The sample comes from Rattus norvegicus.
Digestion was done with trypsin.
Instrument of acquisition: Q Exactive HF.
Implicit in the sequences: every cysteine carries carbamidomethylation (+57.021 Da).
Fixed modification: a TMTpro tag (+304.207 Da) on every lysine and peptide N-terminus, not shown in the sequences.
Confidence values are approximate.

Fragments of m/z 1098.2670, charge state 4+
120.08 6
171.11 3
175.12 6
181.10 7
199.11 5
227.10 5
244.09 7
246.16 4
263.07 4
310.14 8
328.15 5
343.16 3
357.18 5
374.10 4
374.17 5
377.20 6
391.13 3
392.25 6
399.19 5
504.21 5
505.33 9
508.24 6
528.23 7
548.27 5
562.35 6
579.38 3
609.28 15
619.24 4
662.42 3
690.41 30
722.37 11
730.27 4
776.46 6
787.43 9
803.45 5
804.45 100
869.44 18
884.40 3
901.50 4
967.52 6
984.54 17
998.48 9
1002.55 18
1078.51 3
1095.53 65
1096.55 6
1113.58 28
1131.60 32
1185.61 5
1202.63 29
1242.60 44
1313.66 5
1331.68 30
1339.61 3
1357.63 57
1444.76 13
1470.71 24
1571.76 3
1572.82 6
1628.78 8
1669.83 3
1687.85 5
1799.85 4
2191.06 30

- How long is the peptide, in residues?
  37 amino acid residues.

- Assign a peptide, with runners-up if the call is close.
  1. SLGQNPTEAELQDM(+15.99)INEVDADGNGTIDFPEFLTMMAR	99%

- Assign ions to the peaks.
  175.12 y1; 246.16 y2; 377.20 y3; 508.24 y4; 609.28 y5; 722.37 y6; 869.44 y7; 998.48 y8; 1095.53 y9; 548.27 y9^2+; 1242.60 y10; 1357.63 y11; 1470.71 y12; 1571.76 y13; 1628.78 y14; 1799.85 y16; 392.25 b1; 505.33 b2; 562.35 b3; 690.41 b4; 804.45 b5; 901.50 b6; 1002.55 b7; 1131.60 b8; 1202.63 b9; 1331.68 b10; 1444.76 b11; 1572.82 b12; 1687.85 b13; 2191.06 b17; 1078.51 y9-17; 1339.61 y11-18; 787.43 b5-17; 984.54 b7-18; 1113.58 b8-18; 1185.61 b9-17; 1313.66 b10-18; 1669.83 b13-18; 662.42 a4; 776.46 a5; 171.11 int. LG; 181.10 int. PT-18; 199.11 int. PT; 227.10 int. PE; 244.09 int. QD; 263.07 int. DM(+15.99); 310.14 int. PTE-18; 328.15 int. PTE; 343.16 int. NEV; 357.18 int. LQD; 374.17 int. FPE; 391.13 int. QDM(+15.99); 399.19 int. PTEA; 504.21 int. LQDM(+15.99); 528.23 int. PTEAE; 120.08 immonium F

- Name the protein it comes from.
  Calmodulin-1 (Calm1, P0DP29), residues 39 to 75 (shared; other genes: 3).